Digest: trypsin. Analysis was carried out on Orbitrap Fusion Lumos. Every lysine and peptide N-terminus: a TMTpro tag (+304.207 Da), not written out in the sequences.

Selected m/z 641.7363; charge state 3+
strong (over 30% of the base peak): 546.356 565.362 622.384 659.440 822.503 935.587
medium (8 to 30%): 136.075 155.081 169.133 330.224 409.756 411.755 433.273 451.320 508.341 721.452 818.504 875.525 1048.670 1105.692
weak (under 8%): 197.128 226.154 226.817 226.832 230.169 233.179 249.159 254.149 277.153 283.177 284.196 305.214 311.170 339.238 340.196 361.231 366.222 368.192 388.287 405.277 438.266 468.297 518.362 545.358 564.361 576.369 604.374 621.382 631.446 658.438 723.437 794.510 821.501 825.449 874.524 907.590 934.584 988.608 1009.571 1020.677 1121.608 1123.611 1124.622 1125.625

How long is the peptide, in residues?
Residue count: 13.

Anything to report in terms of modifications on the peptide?
No, none to report.

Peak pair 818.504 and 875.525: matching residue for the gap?
The gap equals 57.021 and corresponds to glycine (G), which has a residue mass of 57.021.

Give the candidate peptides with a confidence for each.
  QILYLLGPVGGGK [99%]

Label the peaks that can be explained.
y1 451.320
y2 508.341
y3 565.362
y4 622.384
y5 721.452
y5^2+ 361.231
y6 818.504
y6^2+ 409.756
y7 875.525
y7^2+ 438.266
y8 988.608
b1 433.273
b2 546.356
b3 659.440
b4 822.503
b5 935.587
b6 1048.670
b7 1105.692
y4-H2O 604.374
a1 405.277
a2 518.362
a3 631.446
a4 794.510
a5 907.590
a6 1020.677
internal-GP 155.081
internal-PV-CO 169.133
internal-PV 197.128
internal-LY-CO 249.159
internal-GPV 254.149
internal-LY 277.153
internal-LLG 284.196
internal-GPVG 311.170
internal-PVGGG 368.192
imm(Y) 136.075
cleaved tag 305.214